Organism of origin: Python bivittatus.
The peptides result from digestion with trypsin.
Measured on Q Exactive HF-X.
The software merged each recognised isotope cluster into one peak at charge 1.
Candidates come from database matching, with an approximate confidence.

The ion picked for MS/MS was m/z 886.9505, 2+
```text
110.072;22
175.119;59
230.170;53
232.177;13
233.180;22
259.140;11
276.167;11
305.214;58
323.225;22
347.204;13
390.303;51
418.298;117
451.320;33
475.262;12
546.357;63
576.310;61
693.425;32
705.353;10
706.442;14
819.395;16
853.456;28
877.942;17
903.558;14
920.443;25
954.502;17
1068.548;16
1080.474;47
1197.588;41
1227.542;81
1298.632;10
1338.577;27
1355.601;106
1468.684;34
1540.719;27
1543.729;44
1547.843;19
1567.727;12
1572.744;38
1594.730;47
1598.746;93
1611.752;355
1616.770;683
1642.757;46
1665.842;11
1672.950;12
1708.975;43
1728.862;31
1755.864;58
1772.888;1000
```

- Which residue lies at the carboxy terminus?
  R (arginine).

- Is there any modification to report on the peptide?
  Yes (a TMTpro tag on the N-terminus and carbamidomethylation on C4).

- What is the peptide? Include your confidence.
  [TMTpro]-LQFC[Carbamidomethyl]TNETQATR
Est. probability: 0.99

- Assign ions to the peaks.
  1772.888 precursor; 418.298 b1; 1355.601 y11; 1227.542 y10; 546.357 b2; 576.310 y5; 175.119 y1; 305.214 intact tag; 390.303 a1; 1080.474 y9; 1197.588 b7; 693.425 b3; 853.456 b4; 1338.577 y11-NH3; 920.443 y8; 954.502 b5; 877.942 precursor-H2O^2; 819.395 y7; 1068.548 b6; 347.204 y3; 475.262 y4; 259.140 y2-NH3; 276.167 y2; 705.353 y6; 1298.632 b8

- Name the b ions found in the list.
  b1, b2, b3, b4, b5, b6, b7 and b8.